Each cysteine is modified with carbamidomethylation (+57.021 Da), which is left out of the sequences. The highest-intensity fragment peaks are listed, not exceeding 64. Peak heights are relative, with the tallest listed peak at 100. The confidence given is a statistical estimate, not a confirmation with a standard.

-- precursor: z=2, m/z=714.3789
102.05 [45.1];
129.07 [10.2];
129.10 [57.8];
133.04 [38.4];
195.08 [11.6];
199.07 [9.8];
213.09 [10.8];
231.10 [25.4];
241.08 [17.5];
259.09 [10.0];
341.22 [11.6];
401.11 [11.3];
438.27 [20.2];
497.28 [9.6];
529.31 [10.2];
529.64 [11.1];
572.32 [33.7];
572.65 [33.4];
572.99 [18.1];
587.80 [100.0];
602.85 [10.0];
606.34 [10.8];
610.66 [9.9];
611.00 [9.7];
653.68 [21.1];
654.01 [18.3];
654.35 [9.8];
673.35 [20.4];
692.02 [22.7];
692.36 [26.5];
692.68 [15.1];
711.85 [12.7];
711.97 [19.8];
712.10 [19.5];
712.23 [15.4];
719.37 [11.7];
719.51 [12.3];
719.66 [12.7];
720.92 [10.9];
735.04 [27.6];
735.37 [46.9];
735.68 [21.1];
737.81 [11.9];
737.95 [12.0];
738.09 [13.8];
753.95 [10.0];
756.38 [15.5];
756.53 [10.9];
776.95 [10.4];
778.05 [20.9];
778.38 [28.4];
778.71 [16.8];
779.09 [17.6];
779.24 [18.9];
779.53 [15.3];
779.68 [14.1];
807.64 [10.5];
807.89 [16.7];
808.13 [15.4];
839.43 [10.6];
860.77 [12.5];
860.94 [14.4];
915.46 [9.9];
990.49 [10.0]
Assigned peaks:
- y3, 341.22
- y4, 438.27
- y11^2+, 606.34
- b9, 990.49
- y1-18, 129.10
- b2-18, 199.07
- imm(E), 102.05
Call: TDGEQALKFPPPK (prob. 90%)
Modified residues: none
Calculated mass: 1426.7456 Da
Precursor error: -1.7 ppm
Explained intensity: 14%

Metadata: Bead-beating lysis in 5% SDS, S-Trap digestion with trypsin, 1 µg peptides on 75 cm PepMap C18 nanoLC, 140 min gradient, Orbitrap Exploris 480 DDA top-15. The sample: material: tempeh; extract: SDS lysate, S-Trap tryptic peptides. Proteins were subjected to digestion with trypsin. Instrument: Orbitrap Exploris 480, HCD.